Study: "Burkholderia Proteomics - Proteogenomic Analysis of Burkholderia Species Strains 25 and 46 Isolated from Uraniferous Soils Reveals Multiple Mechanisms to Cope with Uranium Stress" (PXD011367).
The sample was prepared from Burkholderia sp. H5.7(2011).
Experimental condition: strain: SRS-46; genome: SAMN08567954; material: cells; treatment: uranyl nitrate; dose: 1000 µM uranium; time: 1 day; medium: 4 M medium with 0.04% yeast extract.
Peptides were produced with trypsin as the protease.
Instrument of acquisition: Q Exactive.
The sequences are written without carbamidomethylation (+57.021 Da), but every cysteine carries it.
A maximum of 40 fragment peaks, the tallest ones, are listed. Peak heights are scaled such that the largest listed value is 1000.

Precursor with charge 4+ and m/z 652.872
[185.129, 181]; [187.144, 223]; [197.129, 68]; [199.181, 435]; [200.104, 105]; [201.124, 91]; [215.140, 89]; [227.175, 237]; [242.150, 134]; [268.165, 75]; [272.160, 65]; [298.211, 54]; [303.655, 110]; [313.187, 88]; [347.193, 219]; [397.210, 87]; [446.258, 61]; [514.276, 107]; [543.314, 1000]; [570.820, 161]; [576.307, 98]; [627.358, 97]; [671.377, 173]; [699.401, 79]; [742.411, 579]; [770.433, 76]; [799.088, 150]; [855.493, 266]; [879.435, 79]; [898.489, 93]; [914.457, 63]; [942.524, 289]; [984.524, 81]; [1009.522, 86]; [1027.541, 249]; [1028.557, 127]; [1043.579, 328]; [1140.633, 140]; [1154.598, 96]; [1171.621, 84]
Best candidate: LLSVK(carb)DAQELIALQASLTQPVAEK (65%); alternatively (carb)-LLSVKDAQELIALQASLTQPVAEK (5%)
The doubt is over which residue is modified.
Peak identities for the leading candidate:
185.13,int IA
187.14,int LT-CO
197.13,int PV
199.18,a2
200.10,int AQ
201.12,int LS
215.14,int LT
227.18,b2
242.15,int LQ
268.17,int PVA
272.16,y5²⁺
298.21,int LIA
313.19,int ALQ
347.19,y3
397.21,int PVAE
446.26,y4
514.28,b9²⁺
543.31,y5
570.82,b10²⁺
627.36,b11²⁺
671.38,y6
699.40,b6
770.43,b7
898.49,b8
1009.52,b9-H2O
1027.54,b9
1043.58,y10
1140.63,b10
1154.60,y11-NH3
1171.62,y11